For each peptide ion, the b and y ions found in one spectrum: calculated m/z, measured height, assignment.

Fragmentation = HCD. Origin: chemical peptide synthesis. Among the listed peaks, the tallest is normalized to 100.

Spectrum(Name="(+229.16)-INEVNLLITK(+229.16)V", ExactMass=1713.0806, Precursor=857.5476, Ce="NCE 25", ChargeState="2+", peaks=[(343.254, 33.0, "b(1)"), (457.297, 6.0, "b(2)"), (475.344, 13.0, "y(2)"), (576.392, 33.0, "y(3)"), (586.340, 26.0, "b(3)"), (685.408, 20.0, "b(4)"), (689.476, 21.0, "y(4)"), (799.008, 100.0, "b(10)^2"), (802.560, 19.0, "y(5)"), (912.535, 17.0, "b(6)"), (915.644, 9.0, "y(6)"), (1025.619, 19.0, "b(7)"), (1029.687, 20.0, "y(7)"), (1128.755, 17.0, "y(8)"), (1138.703, 17.0, "b(8)"), (1239.751, 10.0, "b(9)"), (1257.798, 6.0, "y(9)"), (1371.841, 19.0, "y(10)")])

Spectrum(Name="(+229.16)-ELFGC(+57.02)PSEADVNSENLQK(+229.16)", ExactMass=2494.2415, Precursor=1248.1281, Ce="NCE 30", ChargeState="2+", peaks=[(359.213, 46.0, "b(1)"), (376.276, 57.0, "y(1)"), (472.297, 55.0, "b(2)"), (504.334, 37.0, "y(2)"), (617.418, 18.0, "y(3)"), (619.365, 58.0, "b(3)"), (676.387, 33.0, "b(4)"), (731.461, 30.0, "y(4)"), (830.423, 7.0, "y(13)^2"), (836.417, 100.0, "b(5)"), (860.504, 10.0, "y(5)"), (910.438, 5.0, "y(14)^2"), (947.536, 26.0, "y(6)"), (1020.502, 13.0, "b(7)"), (1061.579, 45.0, "y(7)"), (1069.025, 7.0, "y(17)^2"), (1149.545, 32.0, "b(8)"), (1160.647, 59.0, "y(8)"), (1220.582, 17.0, "b(9)"), (1275.674, 24.0, "y(9)"), (1335.609, 57.0, "b(10)"), (1346.711, 31.0, "y(10)"), (1434.677, 17.0, "b(11)"), (1475.754, 11.0, "y(11)"), (1562.786, 9.0, "y(12)"), (1659.839, 84.0, "y(13)"), (1764.795, 6.0, "b(14)"), (1819.869, 8.0, "y(14)"), (1876.891, 24.0, "y(15)"), (1878.838, 7.0, "b(15)"), (1991.922, 6.0, "b(16)")])

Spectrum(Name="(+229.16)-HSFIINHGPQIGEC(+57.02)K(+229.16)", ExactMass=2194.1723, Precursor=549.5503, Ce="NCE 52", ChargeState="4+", peaks=[(184.118, 14.0, "b(1)^2"), (188.642, 1.0, "y(1)^2"), (227.634, 13.0, "b(2)^2"), (268.657, 5.0, "y(2)^2"), (301.168, 13.0, "b(3)^2"), (357.710, 14.0, "b(4)^2"), (360.205, 2.0, "b(7)^3"), (367.229, 74.0, "b(1)"), (376.276, 100.0, "y(1)"), (414.252, 5.0, "b(5)^2"), (454.261, 81.0, "b(2)"), (471.274, 6.0, "b(6)^2"), (536.306, 55.0, "y(2)"), (539.803, 5.0, "b(7)^2"), (559.297, 2.0, "y(8)^2"), (568.314, 7.0, "b(8)^2"), (601.330, 76.0, "b(3)"), (616.841, 2.0, "b(9)^2"), (665.349, 7.0, "y(3)"), (714.414, 51.0, "b(4)"), (722.370, 20.0, "y(4)"), (827.498, 17.0, "b(5)"), (835.455, 2.0, "y(5)"), (941.541, 24.0, "b(6)"), (1060.566, 2.0, "y(7)")])